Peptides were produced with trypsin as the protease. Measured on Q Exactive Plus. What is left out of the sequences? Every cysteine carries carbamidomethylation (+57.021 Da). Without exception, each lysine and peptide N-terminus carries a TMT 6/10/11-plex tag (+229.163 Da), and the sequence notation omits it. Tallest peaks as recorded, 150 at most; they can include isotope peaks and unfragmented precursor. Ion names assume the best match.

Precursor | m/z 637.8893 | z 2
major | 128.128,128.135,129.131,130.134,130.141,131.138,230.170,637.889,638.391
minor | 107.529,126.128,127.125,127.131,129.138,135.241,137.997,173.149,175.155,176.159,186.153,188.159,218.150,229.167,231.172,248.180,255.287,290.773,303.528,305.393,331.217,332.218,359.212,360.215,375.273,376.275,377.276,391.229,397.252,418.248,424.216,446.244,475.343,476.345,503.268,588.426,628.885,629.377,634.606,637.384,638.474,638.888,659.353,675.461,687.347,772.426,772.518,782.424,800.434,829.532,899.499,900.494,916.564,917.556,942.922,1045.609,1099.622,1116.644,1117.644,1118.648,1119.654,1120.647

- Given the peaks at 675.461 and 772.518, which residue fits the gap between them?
  Gap of 97.057 observed, consistent with residue mass 97.053 for proline (P).

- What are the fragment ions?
  y1 +K 376.275
y2 +V 475.343
y3 +L 588.426
y4 +S 675.461
y5 +P 772.518
y6 +G 829.532
y7 +S 916.564
b1 +E 359.212
b2 +S 446.244
b3 +G 503.268
b5 +PS 687.347
b6 +L 800.434
b7 +V 899.499
b6-H2O 782.424
a1 331.217
a2 418.248
a5 659.353
parent-H2O²⁺ 628.885
parent-NH3²⁺ 629.377
parent²⁺ 637.889
tag ion 230.170
reporter 126.128
reporter 127.125
reporter 127.131
reporter 128.128
reporter 128.135
reporter 129.131
reporter 129.138
reporter 130.134
reporter 130.141
reporter 131.138
tag ion M+1 231.172
a1 M+1 332.218
b1 M+1 360.215
y1 M+1 377.276
y2 M+1 476.345
parent²⁺ M+1 638.391
parent²⁺ M+2 638.888

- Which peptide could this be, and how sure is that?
  ESGPSLVK [0.99]